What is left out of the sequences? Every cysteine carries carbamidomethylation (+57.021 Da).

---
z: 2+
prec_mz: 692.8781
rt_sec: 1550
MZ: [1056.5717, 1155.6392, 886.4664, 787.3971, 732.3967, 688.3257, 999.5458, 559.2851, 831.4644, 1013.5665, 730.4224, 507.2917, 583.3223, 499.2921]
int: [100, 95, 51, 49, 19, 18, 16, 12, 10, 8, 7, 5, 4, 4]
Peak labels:
1056.5717  y10
1155.6392  y11
886.4664  y8
787.3971  y7
688.3257  y6
999.5458  y9
559.2851  y5
499.2921  b5
Match: TQVGLVVESAEPR
Confidence: 0.99
Mods: none | Formula: C59H101N17O21 | Theoretical neutral mass: 1383.7358 Da | Error: +4.2 ppm | Backbone bonds with an ion: 7 of 12

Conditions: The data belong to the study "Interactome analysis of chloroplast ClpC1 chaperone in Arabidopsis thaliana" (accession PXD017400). Taxonomy: Arabidopsis thaliana. Conditions of this sample: material: rosette leaf, StrepTactin affinity eluate. Digested with trypsin. Measured on Q Exactive.